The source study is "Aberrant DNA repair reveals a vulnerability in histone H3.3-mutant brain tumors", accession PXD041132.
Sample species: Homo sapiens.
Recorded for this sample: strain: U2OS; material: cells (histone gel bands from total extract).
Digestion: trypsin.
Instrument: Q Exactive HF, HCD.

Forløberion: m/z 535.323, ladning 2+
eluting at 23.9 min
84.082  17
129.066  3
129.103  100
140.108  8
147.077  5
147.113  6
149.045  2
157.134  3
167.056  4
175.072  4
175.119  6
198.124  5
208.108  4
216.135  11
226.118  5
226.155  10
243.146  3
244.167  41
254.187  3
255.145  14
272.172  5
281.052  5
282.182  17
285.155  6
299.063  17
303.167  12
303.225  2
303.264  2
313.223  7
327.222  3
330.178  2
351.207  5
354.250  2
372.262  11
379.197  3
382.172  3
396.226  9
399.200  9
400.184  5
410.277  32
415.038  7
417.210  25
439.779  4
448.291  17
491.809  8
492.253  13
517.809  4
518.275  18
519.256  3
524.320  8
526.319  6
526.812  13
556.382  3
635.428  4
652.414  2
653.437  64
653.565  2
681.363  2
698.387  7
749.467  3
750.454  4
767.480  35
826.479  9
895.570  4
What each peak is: y1 at 147.113; y2 at 244.167; y3 at 372.262; y4 at 556.382; y5 at 653.437; y5 2+ at 327.222; y6 at 767.480; y7 at 895.570; y7 2+ at 448.291; y8 2+ at 491.809; b2 at 175.072; b3 at 303.167; b4 at 417.210; b6 at 698.387; b7 at 826.479; y1-H2O at 129.103; y2-H2O at 226.155; y3-H2O at 354.250; y6-NH3 at 750.454; y7-NH3 2+ at 439.779; b3-H2O at 285.155; b4-H2O at 399.200; b4-NH3 at 400.184; b6-NH3 at 681.363; a2 at 147.077; p-H2O 2+ at 526.319; p-NH3 2+ at 526.812; internal SK-H2O at 198.124; internal SK at 216.135; internal KN at 243.146; internal PK[Propionyl]-CO at 254.187; internal PK[Propionyl] at 282.182; internal K[Propionyl]K at 313.223; internal SKN at 330.178; internal NPK[Propionyl] at 396.226; internal PK[Propionyl]K at 410.277; internal KNPK[Propionyl] at 524.320; imm(K-NH3) at 84.082
Assignment: SSKNPK[Propionyl]KPK
Assignment confidence: probable, 90%
Chemical formula: C47H84N14O14
Intensity explained: 78%
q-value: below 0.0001
From protein: Histone H1.1 (H1-1, Q02539)
Protein positions: 165-173
Residues the ladder does not order: none